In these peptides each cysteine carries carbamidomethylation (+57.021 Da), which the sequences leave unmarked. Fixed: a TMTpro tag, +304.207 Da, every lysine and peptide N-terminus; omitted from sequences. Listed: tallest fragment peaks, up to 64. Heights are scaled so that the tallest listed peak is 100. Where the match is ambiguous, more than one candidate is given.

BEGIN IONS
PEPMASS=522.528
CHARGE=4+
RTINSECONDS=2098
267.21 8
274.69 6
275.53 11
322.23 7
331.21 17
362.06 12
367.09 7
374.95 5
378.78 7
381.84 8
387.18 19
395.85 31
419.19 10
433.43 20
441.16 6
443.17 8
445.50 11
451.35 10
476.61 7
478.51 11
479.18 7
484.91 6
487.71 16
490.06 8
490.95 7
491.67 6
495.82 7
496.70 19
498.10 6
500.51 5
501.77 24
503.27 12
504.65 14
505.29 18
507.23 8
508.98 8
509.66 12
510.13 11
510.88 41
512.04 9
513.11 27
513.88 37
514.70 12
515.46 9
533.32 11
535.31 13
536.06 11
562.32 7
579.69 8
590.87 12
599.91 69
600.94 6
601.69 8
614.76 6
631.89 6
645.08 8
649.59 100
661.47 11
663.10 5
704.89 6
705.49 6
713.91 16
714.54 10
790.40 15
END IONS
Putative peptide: GGNQEVEIAHCHK
Match confidence: very high
Close rivals: none close
Chemical formula: C76[13C]14H145N23[15N]4O27S | Monoisotopic mass: 2086.0875 Da | Matched intensity: 41% | Bond coverage: 8 of 12 | From protein: cAMP-dependent protein kinase type II-alpha regulatory subunit (Prkar2a, P12367) | Organism: Mus musculus | Measured neutral mass: 2086.083 Da
Peak identities: 649.59 [y8++], 599.91 [y7++], 395.85 [b5++], 433.43 [y8+++ or y1-H2O], 505.29 [a3], 713.91 [y9++], 790.40 [b5], 535.31 [y6++], 362.06 [b1], 509.66 [b7++], 533.32 [b3], 445.50 [b6++], 661.47 [b4 or b10-H2O++], 451.35 [y1], 419.19 [b2]

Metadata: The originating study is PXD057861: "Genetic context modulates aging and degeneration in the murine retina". Species of origin: Mus musculus. Recorded for this sample: material: retina; mixed conditions: nine mouse strains at 4, 12 and 18 months, both sexes, plus pooled carrier channel. Digested with trypsin. Acquisition: CID on Orbitrap Eclipse. Low-resolution MS/MS; allow 0.5 m/z on fragment masses.